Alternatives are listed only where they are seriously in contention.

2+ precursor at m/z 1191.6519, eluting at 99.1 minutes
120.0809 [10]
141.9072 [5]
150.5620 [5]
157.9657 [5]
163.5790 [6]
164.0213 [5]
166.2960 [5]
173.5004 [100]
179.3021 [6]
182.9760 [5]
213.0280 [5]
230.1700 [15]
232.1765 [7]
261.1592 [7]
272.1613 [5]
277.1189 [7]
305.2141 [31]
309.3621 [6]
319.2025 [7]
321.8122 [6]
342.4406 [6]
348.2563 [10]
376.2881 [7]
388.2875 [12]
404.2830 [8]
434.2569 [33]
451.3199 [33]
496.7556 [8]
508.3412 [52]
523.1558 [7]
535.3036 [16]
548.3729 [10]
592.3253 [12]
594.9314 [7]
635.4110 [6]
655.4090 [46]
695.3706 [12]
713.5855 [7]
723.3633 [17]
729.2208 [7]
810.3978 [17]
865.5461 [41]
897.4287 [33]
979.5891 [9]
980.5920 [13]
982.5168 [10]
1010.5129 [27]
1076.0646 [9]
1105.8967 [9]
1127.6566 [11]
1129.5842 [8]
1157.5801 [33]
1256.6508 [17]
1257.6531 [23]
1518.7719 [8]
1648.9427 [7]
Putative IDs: {"(+304.21)-ETGMSSLFVFNPIFGK(+304.21)": "confident, 99%"}
Modified residues: a TMTpro tag on the N-terminus and a TMTpro tag on K16
Monoisotopic mass: 2381.2950 Da
Error: -2.4 ppm
Bond coverage: 14 of 15
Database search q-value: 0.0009
Observed mass: 2381.289 Da
Order not fixed by the main ion series: P12-I13
Peak identities:
120.0809 [10] imm(F)
141.9072 [5] n/a
150.5620 [5] n/a
157.9657 [5] n/a
163.5790 [6] n/a
164.0213 [5] n/a
166.2960 [5] n/a
173.5004 [100] n/a
179.3021 [6] n/a
182.9760 [5] n/a
213.0280 [5] n/a
230.1700 [15] n/a
232.1765 [7] n/a
261.1592 [7] LF internal
272.1613 [5] n/a
277.1189 [7] n/a
305.2141 [31] cleaved tag
309.3621 [6] n/a
319.2025 [7] n/a
321.8122 [6] n/a
342.4406 [6] n/a
348.2563 [10] n/a
376.2881 [7] n/a
388.2875 [12] n/a
404.2830 [8] n/a
434.2569 [33] b1
451.3199 [33] y1
496.7556 [8] n/a
508.3412 [52] y2
523.1558 [7] n/a
535.3036 [16] b2
548.3729 [10] n/a
592.3253 [12] b3
594.9314 [7] n/a
635.4110 [6] n/a
655.4090 [46] y3
695.3706 [12] a4
713.5855 [7] n/a
723.3633 [17] b4
729.2208 [7] n/a
810.3978 [17] b5
865.5461 [41] y5
897.4287 [33] b6
979.5891 [9] y6
980.5920 [13] n/a
982.5168 [10] a7
1010.5129 [27] b7
1076.0646 [9] n/a
1105.8967 [9] n/a
1127.6566 [11] n/a
1129.5842 [8] a8
1157.5801 [33] b8
1256.6508 [17] b9
1257.6531 [23] b9 isotope
1518.7719 [8] n/a
1648.9427 [7] n/a

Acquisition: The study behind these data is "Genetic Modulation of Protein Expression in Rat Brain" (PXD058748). Taxon: Rattus norvegicus. Conditions of this sample: material: whole brain. The peptides come from proteins digested with trypsin. Spectra were acquired by HCD fragmentation; the instrument was Orbitrap Fusion.